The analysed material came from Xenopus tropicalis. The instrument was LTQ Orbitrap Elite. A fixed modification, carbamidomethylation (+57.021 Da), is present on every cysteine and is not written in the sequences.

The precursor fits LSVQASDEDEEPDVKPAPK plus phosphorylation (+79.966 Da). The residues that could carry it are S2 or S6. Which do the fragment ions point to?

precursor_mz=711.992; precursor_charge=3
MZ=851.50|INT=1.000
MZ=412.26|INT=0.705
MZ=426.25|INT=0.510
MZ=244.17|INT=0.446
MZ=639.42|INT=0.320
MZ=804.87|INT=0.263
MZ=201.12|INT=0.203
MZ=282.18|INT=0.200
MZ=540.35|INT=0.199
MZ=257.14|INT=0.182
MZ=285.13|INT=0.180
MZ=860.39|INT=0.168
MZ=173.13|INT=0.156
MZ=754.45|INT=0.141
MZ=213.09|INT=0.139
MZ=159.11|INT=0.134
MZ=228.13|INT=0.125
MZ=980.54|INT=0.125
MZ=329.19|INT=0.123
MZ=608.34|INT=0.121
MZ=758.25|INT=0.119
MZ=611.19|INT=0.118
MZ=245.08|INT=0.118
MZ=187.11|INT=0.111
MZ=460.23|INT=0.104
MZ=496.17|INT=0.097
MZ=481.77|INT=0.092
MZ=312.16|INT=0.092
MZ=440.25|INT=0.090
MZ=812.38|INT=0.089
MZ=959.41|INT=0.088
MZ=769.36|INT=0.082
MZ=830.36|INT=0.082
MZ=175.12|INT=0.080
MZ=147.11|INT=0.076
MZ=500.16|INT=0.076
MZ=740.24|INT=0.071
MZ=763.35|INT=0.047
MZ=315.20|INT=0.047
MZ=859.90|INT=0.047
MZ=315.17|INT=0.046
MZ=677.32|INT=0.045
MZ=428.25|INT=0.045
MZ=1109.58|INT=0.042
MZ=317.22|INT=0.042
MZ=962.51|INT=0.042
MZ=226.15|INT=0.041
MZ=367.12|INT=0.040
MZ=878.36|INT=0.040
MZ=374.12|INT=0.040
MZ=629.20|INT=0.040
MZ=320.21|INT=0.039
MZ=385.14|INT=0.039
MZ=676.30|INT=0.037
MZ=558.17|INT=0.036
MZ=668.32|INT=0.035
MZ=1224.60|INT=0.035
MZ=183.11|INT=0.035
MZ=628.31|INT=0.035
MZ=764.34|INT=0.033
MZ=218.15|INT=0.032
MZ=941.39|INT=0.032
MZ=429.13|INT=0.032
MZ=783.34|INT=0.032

b2 at 201.12 and b4 at 428.25 will fit S6 but will not fit S2. With the modification at S6, the peptide reads LSVQAS[Phospho]DEDEEPDVKPAPK.

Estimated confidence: firm, 99%
Annotated peaks: 147.11 y1 | 159.11 SV-CO internal | 173.13 a2 | 183.11 b2-H2O | 187.11 SV internal | 201.12 b2 | 213.09 PD internal | 226.15 y2-H2O | 228.13 VQ internal | 244.17 y2 | 245.08 DE internal | 282.18 b3-H2O | 312.16 PDV internal | 315.17 SVQ internal | 315.20 y3 | 320.21 y6^2 | 374.12 EDE internal | 412.26 y4 | 426.25 y8^2 | 428.25 b4 | 440.25 PDVK internal | 481.77 y9-H2O^2 | 540.35 y5 | 608.34 PDVKPA internal | 639.42 y6 | 668.32 y12-H2O^2 | 754.45 y7 | 769.36 y14-H3PO4^2 | 804.87 y15-H3PO4^2 | 812.38 b8-H3PO4 | 851.50 y8 | 980.54 y9 | 1109.58 y10 | 1224.60 y11